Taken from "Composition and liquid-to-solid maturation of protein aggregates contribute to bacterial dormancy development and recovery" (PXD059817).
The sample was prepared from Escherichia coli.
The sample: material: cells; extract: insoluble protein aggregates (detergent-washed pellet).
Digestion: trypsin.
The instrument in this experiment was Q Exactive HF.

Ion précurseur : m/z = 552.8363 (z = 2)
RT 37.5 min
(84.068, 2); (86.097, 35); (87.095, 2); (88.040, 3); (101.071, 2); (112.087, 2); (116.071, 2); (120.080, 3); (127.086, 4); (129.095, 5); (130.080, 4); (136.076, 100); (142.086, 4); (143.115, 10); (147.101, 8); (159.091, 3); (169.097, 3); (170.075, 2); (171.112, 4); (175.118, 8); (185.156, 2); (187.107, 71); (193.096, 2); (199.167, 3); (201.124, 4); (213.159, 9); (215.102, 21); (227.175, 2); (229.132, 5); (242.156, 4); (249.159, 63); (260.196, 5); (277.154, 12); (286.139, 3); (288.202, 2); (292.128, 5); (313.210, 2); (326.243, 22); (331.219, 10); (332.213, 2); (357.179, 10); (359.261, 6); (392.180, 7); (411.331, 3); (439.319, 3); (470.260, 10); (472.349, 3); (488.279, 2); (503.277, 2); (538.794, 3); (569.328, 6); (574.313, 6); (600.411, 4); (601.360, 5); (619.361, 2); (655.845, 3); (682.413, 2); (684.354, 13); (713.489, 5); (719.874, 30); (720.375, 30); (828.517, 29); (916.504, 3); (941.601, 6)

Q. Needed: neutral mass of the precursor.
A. Applying (m/z − 1.00728) × 2 yields 1103.658 Da.

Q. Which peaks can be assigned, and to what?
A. 86.097: L/I immonium, 88.040: D immonium, 101.071: Q immonium, 136.076: Y immonium, 213.159: internal IV, 249.159: a2, 260.196: y2, 277.154: b2, 326.243: internal IVL, 357.179: internal DIQ, 359.261: y3, 392.180: b3, 470.260: internal LDIQ, 472.349: y4, 600.411: y5, 713.489: y6, 828.517: y7, 941.601: y8

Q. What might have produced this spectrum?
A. YLDIQIVLK, 0.99

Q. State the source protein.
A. Toxin-antitoxin biofilm protein TabA (tabA, P0AF96), residues 67 to 75.